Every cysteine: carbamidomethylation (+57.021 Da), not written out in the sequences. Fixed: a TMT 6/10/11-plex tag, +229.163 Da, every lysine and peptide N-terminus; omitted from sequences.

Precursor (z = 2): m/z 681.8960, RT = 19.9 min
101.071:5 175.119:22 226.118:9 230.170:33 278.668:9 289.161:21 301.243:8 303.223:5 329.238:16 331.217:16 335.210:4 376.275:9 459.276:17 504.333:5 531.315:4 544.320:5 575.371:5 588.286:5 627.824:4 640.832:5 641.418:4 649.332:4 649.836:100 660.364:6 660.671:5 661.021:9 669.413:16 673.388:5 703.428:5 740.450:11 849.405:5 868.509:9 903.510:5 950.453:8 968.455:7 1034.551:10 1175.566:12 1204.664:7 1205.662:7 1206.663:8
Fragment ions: 376.275 is y1, 504.333 is y2, 575.371 is y3, 703.428 is y4, 903.510 is y6, 1034.551 is y7, 329.238 is b1, 531.315 is b3, 660.364 is b4, 301.243 is a1, 101.071 is Imm-Q, 230.170 is intact tag
Best hit: VMAEQAQK (prob. 0.99)
Formula: C53[13C]8H105N13[15N]2O17S; Precursor mass error: +2.3 ppm; Matched intensity: 25%; Bond coverage: 7 of 7; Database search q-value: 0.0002; Organism: Oceanidesulfovibrio marinus; Precursor neutral mass: 1361.777 Da
Likely interfering peptide: TAGPLAQPQTGNEATTTR, charge 3, m/z 681.70; its peaks: 175.119 is y1, 459.276 is b3, 669.413 is b5, 740.450 is b6, 849.405 is y8, 868.509 is b7, 950.453 is y9, 1175.566 is y11

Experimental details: Species sampled: Oceanidesulfovibrio marinus. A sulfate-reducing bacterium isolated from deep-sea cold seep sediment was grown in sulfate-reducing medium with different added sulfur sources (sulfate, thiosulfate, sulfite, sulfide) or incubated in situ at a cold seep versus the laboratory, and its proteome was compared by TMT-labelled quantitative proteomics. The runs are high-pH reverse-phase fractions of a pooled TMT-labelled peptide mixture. The sample: run type: fraction series; strain: CS1; material: cells. Protease: trypsin. Acquired on Q Exactive Plus with HCD.